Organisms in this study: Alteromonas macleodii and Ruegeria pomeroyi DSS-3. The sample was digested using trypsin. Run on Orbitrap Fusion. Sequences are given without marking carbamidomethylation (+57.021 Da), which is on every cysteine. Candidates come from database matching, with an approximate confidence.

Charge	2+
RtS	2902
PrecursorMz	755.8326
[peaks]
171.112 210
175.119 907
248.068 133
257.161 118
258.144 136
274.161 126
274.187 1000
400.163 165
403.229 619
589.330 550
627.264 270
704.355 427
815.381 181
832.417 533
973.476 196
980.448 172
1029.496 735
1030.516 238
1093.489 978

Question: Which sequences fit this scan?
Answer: IGSCGGM[+15.9949]QDSVEVR
Reliability: near certain, 99%
Also possible: none in contention

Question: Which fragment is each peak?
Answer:
- 171.112: b2
- 175.119: y1
- 248.068: internal SC
- 257.161: y2-NH3
- 258.144: b3
- 274.187: y2
- 400.163: b4-H2O
- 403.229: y3
- 589.330: y5
- 627.264: y11++
- 704.355: y6
- 815.381: y7-NH3
- 832.417: y7
- 1029.496: y10-CH4SO
- 1093.489: y10

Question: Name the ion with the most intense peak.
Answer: The peak at m/z 274.187 is assigned to y2, which represents the last 2 residues (VR), charge 1+.

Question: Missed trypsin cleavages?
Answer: No missed sites.

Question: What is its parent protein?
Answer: Purine nucleoside phosphorylase DeoD-type (deoD, Q5LXG0, Ruegeria pomeroyi), residues 88 to 101.